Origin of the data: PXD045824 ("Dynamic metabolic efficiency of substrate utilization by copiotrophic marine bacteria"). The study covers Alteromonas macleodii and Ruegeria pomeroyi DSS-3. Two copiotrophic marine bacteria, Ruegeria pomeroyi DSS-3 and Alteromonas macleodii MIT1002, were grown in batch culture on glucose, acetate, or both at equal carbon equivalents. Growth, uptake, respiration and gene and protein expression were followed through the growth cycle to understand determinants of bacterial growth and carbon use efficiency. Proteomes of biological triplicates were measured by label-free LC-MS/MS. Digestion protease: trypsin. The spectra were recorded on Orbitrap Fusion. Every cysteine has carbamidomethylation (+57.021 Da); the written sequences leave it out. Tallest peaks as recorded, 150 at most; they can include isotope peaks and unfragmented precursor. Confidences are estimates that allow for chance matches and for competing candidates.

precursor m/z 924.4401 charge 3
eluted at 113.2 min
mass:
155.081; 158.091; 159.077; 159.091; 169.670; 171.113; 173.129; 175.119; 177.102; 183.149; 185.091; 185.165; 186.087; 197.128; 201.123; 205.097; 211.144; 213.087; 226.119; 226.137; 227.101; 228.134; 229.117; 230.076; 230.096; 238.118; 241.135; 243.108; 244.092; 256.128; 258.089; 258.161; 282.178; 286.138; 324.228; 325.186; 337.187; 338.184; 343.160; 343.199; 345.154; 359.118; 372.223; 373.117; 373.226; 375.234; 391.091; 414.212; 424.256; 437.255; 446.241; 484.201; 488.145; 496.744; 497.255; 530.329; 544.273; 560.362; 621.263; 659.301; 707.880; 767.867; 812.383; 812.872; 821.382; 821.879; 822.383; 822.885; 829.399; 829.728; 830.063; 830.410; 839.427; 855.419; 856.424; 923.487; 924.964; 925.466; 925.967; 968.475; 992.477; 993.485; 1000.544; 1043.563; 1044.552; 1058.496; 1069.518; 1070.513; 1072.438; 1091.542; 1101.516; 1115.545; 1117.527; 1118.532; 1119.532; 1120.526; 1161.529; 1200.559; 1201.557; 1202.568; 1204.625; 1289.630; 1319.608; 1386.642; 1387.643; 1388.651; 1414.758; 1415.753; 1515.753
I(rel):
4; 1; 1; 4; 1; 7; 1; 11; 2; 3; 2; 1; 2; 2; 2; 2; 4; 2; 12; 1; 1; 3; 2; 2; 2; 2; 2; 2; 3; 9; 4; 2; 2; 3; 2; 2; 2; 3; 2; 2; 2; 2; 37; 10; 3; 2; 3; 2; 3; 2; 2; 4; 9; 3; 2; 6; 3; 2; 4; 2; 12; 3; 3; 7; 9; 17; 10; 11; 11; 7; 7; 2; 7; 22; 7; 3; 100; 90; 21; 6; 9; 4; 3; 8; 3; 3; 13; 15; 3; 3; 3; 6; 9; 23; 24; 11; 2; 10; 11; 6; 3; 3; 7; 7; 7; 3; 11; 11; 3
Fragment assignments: y3 +PQK (372.22), y5 +GD (544.27), y6 +D (659.30), y8 +PV (855.42), y9 +H (992.48), y9 2+ (496.74), y10 +V (1091.54), y11 +L (1204.63), y13 +PL (1414.76), y13 2+ (707.88), y22 3+ (829.40), b2 +AV (171.11), b3 +D (286.14), b22 2+ (1200.56), internal LPL (324.23), internal DLN (343.16), internal NDE (359.12), internal DPC (373.12), internal CDD (391.09), internal PVDGD (484.20), internal DPCD (488.15), y3 iso1 (373.23), y22 3+ iso1 (829.73), y22 3+ iso2 (830.06), y8 iso1 (856.42), y9 iso1 (993.49), y13 iso1 (1415.75)
Best candidate: AVDPCDDLNDELPLLVHPVDGDPQK
Probability correct: 0.90
PTMs: only the fixed ones | Molecular formula: C119H187N31O43S | Calculated monoisotopic mass: 2770.3120 Da | Precursor error: -4.9 ppm | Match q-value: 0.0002 | Protein: HNH domain-containing protein (SPOA0125, Q5LLA1) | Position in protein: 150-174 | Neutral mass: 2770.298 Da